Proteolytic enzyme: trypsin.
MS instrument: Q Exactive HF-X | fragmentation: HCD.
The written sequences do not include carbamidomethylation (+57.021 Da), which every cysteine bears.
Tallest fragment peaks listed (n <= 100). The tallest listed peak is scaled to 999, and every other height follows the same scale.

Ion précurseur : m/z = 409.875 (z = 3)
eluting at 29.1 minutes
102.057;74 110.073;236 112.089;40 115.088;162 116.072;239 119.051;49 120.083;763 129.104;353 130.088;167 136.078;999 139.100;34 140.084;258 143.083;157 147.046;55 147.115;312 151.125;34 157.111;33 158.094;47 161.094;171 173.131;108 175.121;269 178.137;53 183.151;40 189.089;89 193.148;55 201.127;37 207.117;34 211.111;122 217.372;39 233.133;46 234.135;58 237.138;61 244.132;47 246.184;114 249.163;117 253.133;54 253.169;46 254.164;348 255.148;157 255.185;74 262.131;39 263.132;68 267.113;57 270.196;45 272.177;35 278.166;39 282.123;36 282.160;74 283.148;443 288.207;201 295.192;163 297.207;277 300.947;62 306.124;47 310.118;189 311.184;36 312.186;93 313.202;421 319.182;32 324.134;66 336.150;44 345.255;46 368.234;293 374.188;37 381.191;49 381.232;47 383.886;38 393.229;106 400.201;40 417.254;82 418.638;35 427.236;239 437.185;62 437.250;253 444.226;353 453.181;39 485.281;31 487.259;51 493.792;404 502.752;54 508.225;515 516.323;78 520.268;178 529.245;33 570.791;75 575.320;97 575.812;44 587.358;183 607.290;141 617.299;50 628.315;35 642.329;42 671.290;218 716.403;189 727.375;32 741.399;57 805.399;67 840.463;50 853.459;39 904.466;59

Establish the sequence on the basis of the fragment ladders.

At charge 3+, a precursor m/z of 409.875 gives a neutral mass of 1226.603 Da.

y series from the C-terminal end, starting value H2O + H+ (19.018):
y1 175.121: +156.103 = R
y2 288.207: +113.086 = L/I
y3 417.254: +129.047 = E
y4 516.323: +99.069 = V
y5 587.358: +71.035 = A
y6 716.403: +129.045 = E
y7 853.459: +137.056 = H
Step from the last y ion to MH+: 374.15 = residues not identified by this step

From these steps alone: {374.15}HEAVELR. Each L may be isoleucine.

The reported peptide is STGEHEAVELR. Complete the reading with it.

STGE accounts for the 374.15 gap (calc. 374.144).
Whole peptide: calculated 1226.589 Da, measured 1226.603.

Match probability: 99%
Annotation: 175.121 [y_1], 427.236 [y_7²⁺], 110.073 [Imm-H], 288.207 [y_2], 716.403 [y_6], 587.358 [y_5], 520.268 [y_9²⁺], 161.094 [a_2], 189.089 [b_2], 417.254 [y_3], 516.323 [y_4], 570.791 [y_10²⁺], 102.057 [Imm-E], 158.094 [y_1-NH3], 270.196 [y_2-H2O], 112.089 [Imm-R-NH3], 853.459 [y_7], 157.111 [y_1-H2O]